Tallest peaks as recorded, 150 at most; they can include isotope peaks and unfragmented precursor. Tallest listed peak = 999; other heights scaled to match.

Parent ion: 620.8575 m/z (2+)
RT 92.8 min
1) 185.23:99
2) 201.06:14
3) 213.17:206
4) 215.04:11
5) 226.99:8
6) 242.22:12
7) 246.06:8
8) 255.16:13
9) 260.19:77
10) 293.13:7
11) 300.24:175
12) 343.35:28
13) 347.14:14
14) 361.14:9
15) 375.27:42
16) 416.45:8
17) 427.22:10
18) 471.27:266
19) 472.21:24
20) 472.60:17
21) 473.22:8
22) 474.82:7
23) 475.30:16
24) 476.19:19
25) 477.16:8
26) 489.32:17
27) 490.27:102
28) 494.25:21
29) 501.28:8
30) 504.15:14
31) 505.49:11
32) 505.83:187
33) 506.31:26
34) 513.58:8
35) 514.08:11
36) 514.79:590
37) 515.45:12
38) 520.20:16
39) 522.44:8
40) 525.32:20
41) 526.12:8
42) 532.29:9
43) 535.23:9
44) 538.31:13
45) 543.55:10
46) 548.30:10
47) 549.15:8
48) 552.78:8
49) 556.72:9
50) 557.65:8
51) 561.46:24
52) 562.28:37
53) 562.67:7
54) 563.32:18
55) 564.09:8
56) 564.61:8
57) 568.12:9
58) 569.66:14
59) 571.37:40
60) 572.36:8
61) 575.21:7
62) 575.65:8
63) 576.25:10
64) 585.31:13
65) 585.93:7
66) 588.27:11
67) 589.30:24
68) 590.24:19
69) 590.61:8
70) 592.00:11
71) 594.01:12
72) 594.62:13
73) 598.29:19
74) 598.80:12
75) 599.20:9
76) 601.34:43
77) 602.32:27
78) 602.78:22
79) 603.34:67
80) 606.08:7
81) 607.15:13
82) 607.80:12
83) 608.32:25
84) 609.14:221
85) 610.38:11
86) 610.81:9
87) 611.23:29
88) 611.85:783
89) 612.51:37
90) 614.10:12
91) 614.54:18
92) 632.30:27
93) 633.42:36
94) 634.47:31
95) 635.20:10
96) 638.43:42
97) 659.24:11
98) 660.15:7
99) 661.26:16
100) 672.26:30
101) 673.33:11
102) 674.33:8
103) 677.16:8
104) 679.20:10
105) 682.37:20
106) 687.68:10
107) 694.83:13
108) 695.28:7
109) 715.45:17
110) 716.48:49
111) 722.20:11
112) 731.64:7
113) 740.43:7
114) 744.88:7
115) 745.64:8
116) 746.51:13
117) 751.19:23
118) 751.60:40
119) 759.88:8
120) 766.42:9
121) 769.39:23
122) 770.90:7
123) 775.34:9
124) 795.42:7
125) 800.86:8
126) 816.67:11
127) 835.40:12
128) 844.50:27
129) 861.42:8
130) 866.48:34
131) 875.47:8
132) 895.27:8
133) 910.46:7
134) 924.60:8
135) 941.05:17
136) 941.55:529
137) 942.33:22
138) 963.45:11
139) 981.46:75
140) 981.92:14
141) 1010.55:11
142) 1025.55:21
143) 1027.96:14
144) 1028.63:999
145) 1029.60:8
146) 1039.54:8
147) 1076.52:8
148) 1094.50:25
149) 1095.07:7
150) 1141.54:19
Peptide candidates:
1) VLSPQLLDDLK	0.99
Modified residues: none; Theoretical neutral mass: 1239.7075 Da; Matched intensity: 70%; Bond coverage: 10 of 10; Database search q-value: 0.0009; Precursor neutral mass: 1239.700 Da; Specificity: one end was not made by the enzyme; Order not fixed by the main ion series: none
Peak identities:
a2: 185.23
b2: 213.17
y2: 260.19
b3: 300.24
y3: 375.27
y8^2: 471.27
y4: 490.27
y9-H2O^2: 505.83
y9^2: 514.79
b5: 525.32
y10^2: 571.37
y5: 603.34
precursor-H2O^2: 611.85
b6: 638.43
y6: 716.48
b7: 751.60
y7: 844.50
b8: 866.48
y8: 941.55
b9: 981.46
y9: 1028.63
y9 isotope: 1029.60
b10: 1094.50

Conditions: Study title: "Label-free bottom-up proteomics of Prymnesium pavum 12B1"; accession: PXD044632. Derived from Prymnesium parvum. Sample conditions: strain: 12B1; material: lyophilized cell pellet; extract: tryptic peptides (urea/SDS lysate). Proteolysis was carried out with trypsin. These are CID spectra acquired on Orbitrap Fusion. The fragment scans are low resolution (about ±0.5 m/z).